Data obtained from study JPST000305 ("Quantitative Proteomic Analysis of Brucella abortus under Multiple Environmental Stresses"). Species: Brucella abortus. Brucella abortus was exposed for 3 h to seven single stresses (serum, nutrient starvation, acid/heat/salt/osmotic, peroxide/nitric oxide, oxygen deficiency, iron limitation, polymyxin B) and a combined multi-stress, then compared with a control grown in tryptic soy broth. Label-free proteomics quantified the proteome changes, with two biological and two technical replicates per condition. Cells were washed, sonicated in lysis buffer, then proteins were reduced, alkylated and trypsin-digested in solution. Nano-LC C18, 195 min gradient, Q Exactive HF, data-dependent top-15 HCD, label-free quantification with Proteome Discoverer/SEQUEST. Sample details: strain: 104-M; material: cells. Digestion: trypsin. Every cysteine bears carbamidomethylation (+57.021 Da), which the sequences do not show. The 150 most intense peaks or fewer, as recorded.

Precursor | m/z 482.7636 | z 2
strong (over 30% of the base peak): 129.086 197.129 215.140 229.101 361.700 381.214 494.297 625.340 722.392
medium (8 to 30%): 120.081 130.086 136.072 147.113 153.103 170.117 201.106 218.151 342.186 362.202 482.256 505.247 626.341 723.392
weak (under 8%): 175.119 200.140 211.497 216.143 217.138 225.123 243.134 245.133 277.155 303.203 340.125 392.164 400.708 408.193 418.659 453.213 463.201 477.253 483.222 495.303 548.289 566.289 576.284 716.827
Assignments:
- 147.113: y(1)
- 218.151: y(2)
- 381.214: y(3)
- 494.297: y(4)
- 625.340: y(5)
- 722.392: y(6)
- 361.700: y(6)^2
- 243.134: b(2)
- 130.086: y(1)-17
- 200.140: y(2)-18
- 225.123: b(2)-18
- 453.213: b(4)-18
- 215.140: a(2)
- 201.106: internal PM-28
- 217.138: internal MI-28
- 229.101: internal PM
- 245.133: internal MI
- 277.155: internal IY
- 342.186: internal IPM
- 408.193: internal MIY
- 505.247: internal PMIY
- 576.284: internal PMIYA
- 216.143: a(2) isotope
- 362.202: y(6)^2 isotope
- 495.303: y(4) isotope
- 626.341: y(5) isotope
- 723.392: y(6) isotope
Peptide call: EIPMIYAK
Confidence: 0.99
Mods: none | Elemental formula: C45H73N9O12S | Calculated mass: 963.5099 Da | Precursor mass error: +2.8 ppm | Intensity explained: 75% | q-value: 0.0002 | Protein match: Cyclic beta 1-2 glucan synthetase (BruAb1_0108, Q57FR0) | Precursor neutral mass: 963.513 Da